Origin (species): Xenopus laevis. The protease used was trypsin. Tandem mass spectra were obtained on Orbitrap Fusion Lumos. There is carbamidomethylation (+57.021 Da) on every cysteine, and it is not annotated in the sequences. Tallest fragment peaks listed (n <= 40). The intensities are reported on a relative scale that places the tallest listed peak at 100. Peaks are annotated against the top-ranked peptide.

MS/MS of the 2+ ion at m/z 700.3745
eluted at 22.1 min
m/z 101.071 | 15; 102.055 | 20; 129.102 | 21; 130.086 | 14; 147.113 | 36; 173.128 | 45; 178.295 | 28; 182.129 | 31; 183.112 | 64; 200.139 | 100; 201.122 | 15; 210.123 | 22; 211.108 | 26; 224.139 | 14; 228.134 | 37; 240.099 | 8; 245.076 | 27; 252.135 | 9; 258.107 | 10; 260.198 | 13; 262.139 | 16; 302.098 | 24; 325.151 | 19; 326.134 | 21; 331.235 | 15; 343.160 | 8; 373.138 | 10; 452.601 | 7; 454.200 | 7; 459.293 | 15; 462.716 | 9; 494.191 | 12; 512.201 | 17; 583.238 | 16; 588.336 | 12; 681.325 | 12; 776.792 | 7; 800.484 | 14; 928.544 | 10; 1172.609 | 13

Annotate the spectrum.
y1+ +K 147.113, y2+ +I 260.198, y3+ +A 331.235, y4+ +Q 459.293, y5+ +E 588.336, y7+ +VL 800.484, y9+ +GA 928.544, y11+ +DE 1172.609, b2+ +QV 228.134, b3+ +D 343.160, y1-H2O+ 129.102, y1-NH3+ 130.086, b2-H2O+ 210.123, b2-NH3+ 211.108, b3-H2O+ 325.151, b3-NH3+ 326.134, b4-H2O+ 454.200, b5-NH3+ 512.201, b6-NH3+ 583.238, b7-H2O+ 681.325, a1+ 101.071, a2+ 200.139, int. EQ-H2O 240.099, int. DE 245.076, int. EQ 258.107, int. DEG 302.098, int. DEGA 373.138, imm. E 102.055

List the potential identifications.
QVDEGAVLEQAIK
How sure: 99%
Lower-ranked matches: -

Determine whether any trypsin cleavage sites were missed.
No missed sites.

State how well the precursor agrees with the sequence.
The error is -0.7 ppm relative to the theoretical m/z of 700.3750.

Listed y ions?
y1, y2, y3, y4, y5, y7, y9 and y11.

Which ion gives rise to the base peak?
m/z 200.139 corresponds to a2+, i.e. the first 2 residues (QV), charge 1+, minus CO.